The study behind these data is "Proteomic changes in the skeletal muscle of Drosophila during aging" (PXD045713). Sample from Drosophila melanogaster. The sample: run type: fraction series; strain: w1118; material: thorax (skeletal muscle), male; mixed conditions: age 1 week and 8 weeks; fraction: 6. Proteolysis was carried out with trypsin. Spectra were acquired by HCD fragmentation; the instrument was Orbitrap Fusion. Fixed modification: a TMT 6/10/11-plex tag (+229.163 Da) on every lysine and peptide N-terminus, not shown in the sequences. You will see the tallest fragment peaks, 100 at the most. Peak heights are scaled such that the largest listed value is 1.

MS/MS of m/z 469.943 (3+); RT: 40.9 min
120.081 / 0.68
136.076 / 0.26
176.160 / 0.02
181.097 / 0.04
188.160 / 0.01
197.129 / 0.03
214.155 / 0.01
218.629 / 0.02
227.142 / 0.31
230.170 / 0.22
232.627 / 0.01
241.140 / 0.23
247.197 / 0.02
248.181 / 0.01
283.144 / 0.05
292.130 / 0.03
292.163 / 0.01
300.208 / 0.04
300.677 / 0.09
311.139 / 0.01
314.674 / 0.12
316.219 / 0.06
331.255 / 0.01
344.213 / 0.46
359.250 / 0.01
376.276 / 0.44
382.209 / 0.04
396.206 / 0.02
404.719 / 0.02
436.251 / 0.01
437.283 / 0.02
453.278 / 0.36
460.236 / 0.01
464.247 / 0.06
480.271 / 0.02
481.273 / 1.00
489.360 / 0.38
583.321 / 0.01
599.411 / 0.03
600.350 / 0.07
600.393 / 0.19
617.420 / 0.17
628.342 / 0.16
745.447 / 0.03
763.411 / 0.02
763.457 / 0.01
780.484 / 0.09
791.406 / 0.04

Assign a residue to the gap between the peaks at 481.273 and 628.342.
The gap is 147.069, which matches phenylalanine (F), residue mass 147.068.

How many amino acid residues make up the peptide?
Number of residues: 7.

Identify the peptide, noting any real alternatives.
* NHFYQLK	0.99

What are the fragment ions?
m/z 376.28: y1
m/z 489.36: y2
m/z 617.42: y3
m/z 780.48: y4
m/z 344.21: b1
m/z 481.27: b2
m/z 241.14: b2 2+
m/z 628.34: b3
m/z 314.67: b3 2+
m/z 791.41: b4
m/z 396.21: b4 2+
m/z 460.24: b5 2+
m/z 359.25: y1-NH3
m/z 599.41: y3-H2O
m/z 600.39: y3-NH3
m/z 763.46: y4-NH3
m/z 464.25: b2-NH3
m/z 232.63: b2-NH3 2+
m/z 316.22: a1
m/z 453.28: a2
m/z 600.35: a3
m/z 763.41: a4
m/z 283.14: int FY-CO
m/z 292.13: int YQ
m/z 311.14: int FY
m/z 120.08: imm. F
m/z 136.08: imm. Y
m/z 230.17: cleaved tag